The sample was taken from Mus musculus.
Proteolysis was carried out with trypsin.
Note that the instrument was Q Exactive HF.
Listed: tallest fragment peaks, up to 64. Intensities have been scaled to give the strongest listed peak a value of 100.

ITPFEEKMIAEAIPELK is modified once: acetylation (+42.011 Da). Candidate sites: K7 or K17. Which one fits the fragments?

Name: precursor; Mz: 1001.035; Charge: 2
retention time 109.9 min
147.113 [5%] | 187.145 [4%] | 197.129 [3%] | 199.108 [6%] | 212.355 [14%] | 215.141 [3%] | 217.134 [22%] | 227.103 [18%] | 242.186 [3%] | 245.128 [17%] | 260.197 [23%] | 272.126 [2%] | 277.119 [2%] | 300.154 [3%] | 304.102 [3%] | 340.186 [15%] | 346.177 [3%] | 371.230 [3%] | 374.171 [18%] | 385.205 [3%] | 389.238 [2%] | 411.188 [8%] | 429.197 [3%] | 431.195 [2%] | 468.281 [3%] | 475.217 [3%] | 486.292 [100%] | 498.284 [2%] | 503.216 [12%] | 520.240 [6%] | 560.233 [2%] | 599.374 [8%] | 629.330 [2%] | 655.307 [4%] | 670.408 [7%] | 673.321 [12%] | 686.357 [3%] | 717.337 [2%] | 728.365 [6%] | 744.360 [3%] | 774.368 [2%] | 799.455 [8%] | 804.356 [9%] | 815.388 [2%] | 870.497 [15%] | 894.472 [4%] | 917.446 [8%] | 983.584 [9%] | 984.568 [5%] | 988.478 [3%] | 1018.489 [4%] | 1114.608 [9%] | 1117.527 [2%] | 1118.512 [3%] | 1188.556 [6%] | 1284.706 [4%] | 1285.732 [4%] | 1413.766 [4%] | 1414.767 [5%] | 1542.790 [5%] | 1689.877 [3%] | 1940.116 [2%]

The site is K7: ITPFEEK[+42.0106]MIAEAIPELK. y_2 at 260.197, y_4 at 486.292 and y_8 at 870.497 will fit K7 but will not fit K17.

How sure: 0.99
Peak annotations: 486.292 is y_4; 260.197 is y_2; 217.134 is int PF-CO; 227.103 is int PE; 374.171 is int PFE; 245.128 is int PF; 340.186 is int IPE; 870.497 is y_8; 673.321 is int PFEEK[+42.0106]; 503.216 is int PFEE; 1114.608 is y_10; 983.584 is y_9; 804.356 is int PFEEK[+42.0106]M; 599.374 is y_5; 799.455 is y_7; 411.188 is int EEK[+42.0106]-H2O; 670.408 is y_6; 199.108 is int TP; 1414.767 is y_12 iso1; 1542.790 is y_13; 147.113 is y_1; 1284.706 is y_11; 1018.489 is b_8; 187.145 is a_2; 1413.766 is y_12; 300.154 is int EK[+42.0106]; 1689.877 is y_14; 475.217 is int TPFE; 385.205 is int IAEA; 242.186 is y_2-H2O; 346.177 is int TPF; 429.197 is int EEK[+42.0106]; 371.230 is y_3-H2O; 468.281 is y_4-H2O; 215.141 is b_2; 197.129 is b_2-H2O; 389.238 is y_3; 272.126 is int AEA; 277.119 is int FE; 431.195 is int EK[+42.0106]M; 560.233 is int EEK[+42.0106]M; 717.337 is b_6